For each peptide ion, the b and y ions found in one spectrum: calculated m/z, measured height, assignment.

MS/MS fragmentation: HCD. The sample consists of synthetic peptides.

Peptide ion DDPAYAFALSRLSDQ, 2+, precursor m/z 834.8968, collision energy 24
Mz 147.076 Int 200 = y1
Mz 231.061 Int 40 = b2
Mz 262.103 Int 190 = y2
Mz 328.114 Int 270 = b3
Mz 349.135 Int 250 = y3
Mz 399.151 Int 810 = b4
Mz 462.219 Int 180 = y4
Mz 562.214 Int 730 = b5
Mz 604.291 Int 100 = b11²⁺
Mz 618.321 Int 290 = y5
Mz 633.251 Int 930 = b6
Mz 635.825 Int 20 = y11²⁺
Mz 660.833 Int 30 = b12²⁺
Mz 704.349 Int 100 = b13²⁺
Mz 705.353 Int 640 = y6
Mz 719.870 Int 1000 = y13²⁺
Mz 761.862 Int 110 = b14²⁺
Mz 780.320 Int 420 = b7
Mz 818.437 Int 510 = y7
Mz 851.357 Int 410 = b8
Mz 889.474 Int 700 = y8
Mz 964.441 Int 260 = b9
Mz 1036.542 Int 930 = y9
Mz 1051.473 Int 100 = b10
Mz 1107.579 Int 1000 = y10
Mz 1207.574 Int 260 = b11
Mz 1270.643 Int 410 = y11
Mz 1320.658 Int 380 = b12
Mz 1341.680 Int 80 = y12
Mz 1407.690 Int 240 = b13
Mz 1438.733 Int 50 = y13
Mz 1522.717 Int 100 = b14

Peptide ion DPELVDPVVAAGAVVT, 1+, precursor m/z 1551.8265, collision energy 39
Mz 213.087 Int 280 = b2
Mz 342.130 Int 1000 = b3
Mz 455.214 Int 410 = b4
Mz 554.282 Int 300 = b5
Mz 669.309 Int 90 = b6
Mz 766.362 Int 30 = b7
Mz 865.430 Int 20 = b8
Mz 964.499 Int 10 = b9

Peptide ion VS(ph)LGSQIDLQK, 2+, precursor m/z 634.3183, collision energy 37
Mz 147.113 Int 360 = y1
Mz 267.074 Int 130 = b2
Mz 275.171 Int 410 = y2
Mz 388.255 Int 640 = y3
Mz 503.282 Int 950 = y4
Mz 616.366 Int 660 = y5
Mz 744.425 Int 220 = y6
Mz 831.457 Int 340 = y7
Mz 888.479 Int 1000 = y8
Mz 1001.563 Int 80 = y9

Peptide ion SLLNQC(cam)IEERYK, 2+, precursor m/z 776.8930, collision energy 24
Mz 147.113 Int 50 = y1
Mz 201.123 Int 340 = b2
Mz 310.176 Int 120 = y2
Mz 314.207 Int 170 = b3
Mz 428.250 Int 60 = b4
Mz 466.277 Int 160 = y3
Mz 556.309 Int 140 = b5
Mz 563.271 Int 40 = y8²⁺
Mz 595.320 Int 250 = y4
Mz 620.293 Int 770 = y9²⁺
Mz 622.309 Int 40 = b10²⁺
Mz 676.835 Int 1000 = y10²⁺
Mz 703.840 Int 70 = b11²⁺
Mz 716.340 Int 40 = b6
Mz 724.362 Int 370 = y5
Mz 733.377 Int 60 = y11²⁺
Mz 837.446 Int 170 = y6
Mz 958.466 Int 60 = b8
Mz 997.477 Int 430 = y7
Mz 1125.536 Int 260 = y8
Mz 1239.579 Int 420 = y9
Mz 1243.610 Int 60 = b10
Mz 1406.673 Int 50 = b11

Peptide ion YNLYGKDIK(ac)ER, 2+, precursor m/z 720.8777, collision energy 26
Mz 175.119 Int 90 = y1
Mz 278.114 Int 890 = b2
Mz 304.162 Int 50 = y2
Mz 391.198 Int 580 = b3
Mz 444.251 Int 90 = y7²⁺
Mz 474.267 Int 120 = y3
Mz 525.783 Int 300 = y8²⁺
Mz 554.261 Int 60 = b4
Mz 582.325 Int 700 = y9²⁺
Mz 587.351 Int 220 = y4
Mz 611.282 Int 30 = b5
Mz 639.346 Int 410 = y10²⁺
Mz 702.378 Int 420 = y5
Mz 739.377 Int 30 = b6
Mz 830.473 Int 180 = y6
Mz 854.404 Int 90 = b7
Mz 887.495 Int 1000 = y7
Mz 967.488 Int 50 = b8
Mz 1050.558 Int 810 = y8
Mz 1137.594 Int 20 = b9
Mz 1163.642 Int 230 = y9
Mz 1266.636 Int 50 = b10

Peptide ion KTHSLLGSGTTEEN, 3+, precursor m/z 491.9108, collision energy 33
Mz 133.061 Int 1000 = y1
Mz 230.150 Int 20 = b2
Mz 262.103 Int 50 = y2
Mz 284.166 Int 20 = b5²⁺
Mz 340.708 Int 30 = b6²⁺
Mz 367.209 Int 50 = b3
Mz 369.219 Int 10 = b7²⁺
Mz 412.735 Int 30 = b8²⁺
Mz 441.246 Int 70 = b9²⁺
Mz 454.241 Int 30 = b4
Mz 491.769 Int 110 = b10²⁺
Mz 542.293 Int 70 = b11²⁺
Mz 567.325 Int 60 = b5
Mz 606.815 Int 60 = b12²⁺
Mz 671.336 Int 20 = b13²⁺
Mz 680.409 Int 80 = b6
Mz 737.430 Int 20 = b7
Mz 824.462 Int 30 = b8
Mz 881.484 Int 40 = b9
Mz 982.532 Int 40 = b10
Mz 1083.579 Int 20 = b11
Mz 1212.622 Int 20 = b12